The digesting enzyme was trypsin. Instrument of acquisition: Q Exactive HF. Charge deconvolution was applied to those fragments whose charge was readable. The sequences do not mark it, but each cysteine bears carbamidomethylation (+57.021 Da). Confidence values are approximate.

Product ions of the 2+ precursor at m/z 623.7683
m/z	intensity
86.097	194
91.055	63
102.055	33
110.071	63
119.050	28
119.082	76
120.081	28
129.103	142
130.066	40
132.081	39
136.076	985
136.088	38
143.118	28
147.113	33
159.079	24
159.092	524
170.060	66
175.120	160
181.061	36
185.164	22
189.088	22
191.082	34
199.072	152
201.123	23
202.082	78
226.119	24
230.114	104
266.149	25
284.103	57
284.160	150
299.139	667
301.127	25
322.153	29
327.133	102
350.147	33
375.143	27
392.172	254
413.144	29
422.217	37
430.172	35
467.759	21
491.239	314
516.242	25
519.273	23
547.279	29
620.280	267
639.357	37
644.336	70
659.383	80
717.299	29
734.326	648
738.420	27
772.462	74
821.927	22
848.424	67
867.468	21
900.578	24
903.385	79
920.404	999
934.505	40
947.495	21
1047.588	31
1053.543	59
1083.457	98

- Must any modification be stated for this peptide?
  Nope.

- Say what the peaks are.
  102.055: immonium E
136.076: immonium Y
159.092: immonium W
175.120: y1
299.139: a2
301.127: int. WN
322.153: int. YW-28
327.133: b2
350.147: int. YW
375.143: y3-17
392.172: y3
430.172: int. WNE
491.239: y4
620.280: y5
717.299: y6-17
734.326: y6
903.385: y7-17
920.404: y7
1083.457: y8

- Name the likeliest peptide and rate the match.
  {"YYWNEVGCR": "confident, 99%"}

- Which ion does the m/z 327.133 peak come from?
  The peak at m/z 327.133 is the ion b2, which here means the first 2 residues (YY), charge 1+.

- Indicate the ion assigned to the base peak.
  The peak at m/z 920.404 is y7: the last 7 residues (WNEVGCR), charge 1+.

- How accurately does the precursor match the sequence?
  Expected m/z 623.7691; deviation -1.3 ppm.